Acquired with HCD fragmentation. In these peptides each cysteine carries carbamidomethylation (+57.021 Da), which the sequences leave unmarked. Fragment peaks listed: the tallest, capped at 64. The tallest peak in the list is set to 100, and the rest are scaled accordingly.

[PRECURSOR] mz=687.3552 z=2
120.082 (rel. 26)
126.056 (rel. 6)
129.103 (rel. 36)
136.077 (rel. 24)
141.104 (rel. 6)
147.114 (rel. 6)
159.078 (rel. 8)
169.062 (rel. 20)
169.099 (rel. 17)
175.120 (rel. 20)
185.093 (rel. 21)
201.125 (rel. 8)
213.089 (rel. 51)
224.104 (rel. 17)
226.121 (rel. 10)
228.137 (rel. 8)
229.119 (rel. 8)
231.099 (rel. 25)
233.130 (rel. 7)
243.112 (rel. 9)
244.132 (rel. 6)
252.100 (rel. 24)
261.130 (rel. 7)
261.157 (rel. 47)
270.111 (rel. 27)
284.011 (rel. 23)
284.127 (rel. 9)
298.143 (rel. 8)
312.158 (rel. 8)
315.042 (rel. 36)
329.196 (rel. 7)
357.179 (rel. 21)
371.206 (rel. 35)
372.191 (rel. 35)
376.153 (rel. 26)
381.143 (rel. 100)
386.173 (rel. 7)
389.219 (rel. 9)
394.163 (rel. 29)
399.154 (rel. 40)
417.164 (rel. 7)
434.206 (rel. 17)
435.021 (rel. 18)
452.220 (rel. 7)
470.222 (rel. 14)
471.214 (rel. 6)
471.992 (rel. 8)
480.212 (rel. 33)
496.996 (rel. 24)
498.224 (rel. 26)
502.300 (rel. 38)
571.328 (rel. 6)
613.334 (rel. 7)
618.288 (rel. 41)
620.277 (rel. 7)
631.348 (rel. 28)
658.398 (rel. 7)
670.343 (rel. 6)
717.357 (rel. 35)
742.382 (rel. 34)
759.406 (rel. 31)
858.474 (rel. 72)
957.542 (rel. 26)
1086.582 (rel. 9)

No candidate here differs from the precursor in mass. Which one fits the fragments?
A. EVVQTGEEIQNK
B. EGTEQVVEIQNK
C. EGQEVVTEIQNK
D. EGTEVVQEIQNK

Best fit: D
For the b and y ions, the match counts are 6 for A, 8 for B, 5 for C and 10 for D.

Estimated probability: 99%
Matched peaks:
ion	m/z
y1-H2O	129.103
y1	147.114
a2	159.078
b2-H2O	169.062
y2-NH3	244.132
y2	261.157
b3-H2O	270.111
internal-VQE	357.179
y6-H2O++	371.206
y3-NH3	372.191
y3	389.219
b4-H2O	399.154
b4	417.164
b5-H2O	498.224
y4	502.300
y5-H2O	613.334
y5	631.348
y6-NH3	742.382
y6	759.406
y7	858.474
y8	957.542
y9	1086.582